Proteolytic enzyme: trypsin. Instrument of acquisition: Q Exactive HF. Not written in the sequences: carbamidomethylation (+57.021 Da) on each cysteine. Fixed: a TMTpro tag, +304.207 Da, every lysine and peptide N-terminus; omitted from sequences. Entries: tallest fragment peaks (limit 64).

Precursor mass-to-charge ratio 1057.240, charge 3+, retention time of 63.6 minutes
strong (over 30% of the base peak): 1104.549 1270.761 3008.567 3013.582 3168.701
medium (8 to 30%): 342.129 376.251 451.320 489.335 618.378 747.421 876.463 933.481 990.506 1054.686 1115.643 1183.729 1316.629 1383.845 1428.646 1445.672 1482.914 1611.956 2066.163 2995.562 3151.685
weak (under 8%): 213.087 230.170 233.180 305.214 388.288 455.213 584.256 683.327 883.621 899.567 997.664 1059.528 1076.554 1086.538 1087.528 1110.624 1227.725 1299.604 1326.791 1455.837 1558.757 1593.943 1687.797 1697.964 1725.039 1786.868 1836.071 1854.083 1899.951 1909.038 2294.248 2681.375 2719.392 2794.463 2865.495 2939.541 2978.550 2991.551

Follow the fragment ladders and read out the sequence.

The neutral mass calculated from the precursor m/z 1057.240 and charge 3+ is 3168.698 Da.

y ladder as read from the C-terminus, with water plus a proton (19.018) as the base:
y1 451.320: +432.302 = K(+304.21)
y2 883.621: +432.301 = K(+304.21)
y3 997.664: +114.043 = N
y4 1054.686: +57.022 = G
y5 1183.729: +129.043 = E
y6 1270.761: +87.032 = S
y7 1383.845: +113.084 = L/I
y8 1482.914: +99.069 = V
y9 1611.956: +129.042 = E
y10 1725.039: +113.083 = L/I
y11 1854.083: +129.044 = E
y13 2066.163: +212.080 = maybe D + P; order not shown
y? 2294.248: +228.085 = maybe M + P, or N + N; order not shown
y? 2681.375: +387.127 = a gap of unknown composition
y? 2794.463: +113.088 = L/I
Gap between the last y ion and the whole peptide (MH+): 375.24 = A with the terminal +304.21

Starting from a proton (1.007), the b series reads from the N-terminus:
b1 376.251: +375.244 = A with the terminal +304.21
b2 489.335: +113.084 = L/I
b3 618.378: +129.043 = E
b4 747.421: +129.043 = E
b5 876.463: +129.042 = E
b6 933.481: +57.018 = G
b7 990.506: +57.025 = G
b8 1104.549: +114.043 = N
b10 1316.629: +212.080 = maybe D + P; order not shown
b11 1445.672: +129.043 = E
b12 1558.757: +113.085 = L/I
b13 1687.797: +129.040 = E
b14 1786.868: +99.071 = V
b15 1899.951: +113.083 = L/I
b? 2719.392: +819.441 = a gap of unknown composition
(MH+ - H2O) less the final b ion: 432.30 = K(+304.21)

That gives ALEEEGGN{212.080}ELEVLSEGNKK; these steps do not settle the rest. I and L are not distinguished.

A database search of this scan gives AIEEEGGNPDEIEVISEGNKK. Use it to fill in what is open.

Gap 212.080 -> PD (212.080)
Total: 3168.697 Da calculated, 3168.698 Da from the precursor.

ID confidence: 0.99
Annotated peaks:
451.320 → y1+
883.621 → y2+
997.664 → y3+
1054.686 → y4+
1183.729 → y5+
1270.761 → y6+
1383.845 → y7+
1482.914 → y8+
1611.956 → y9+
1725.039 → y10+
1854.083 → y11+
2066.163 → y13+
2294.248 → y16+
2681.375 → y19+
2794.463 → y20+
376.251 → b1+
489.335 → b2+
618.378 → b3+
747.421 → b4+
876.463 → b5+
933.481 → b6+
990.506 → b7+
1104.549 → b8+
1316.629 → b10+
1445.672 → b11+
1558.757 → b12+
1687.797 → b13+
1786.868 → b14+
1899.951 → b15+
2719.392 → b20+
1593.943 → y9-H2O+
1836.071 → y11-H2O+
1086.538 → b8-H2O+
1087.528 → b8-NH3+
1299.604 → b10-NH3+
1428.646 → b11-NH3+
1076.554 → a8+
213.087 → PD internal
342.129 → PDE internal
455.213 → PDEI internal
584.256 → PDEIE internal
683.327 → PDEIEV internal
305.214 → whole tag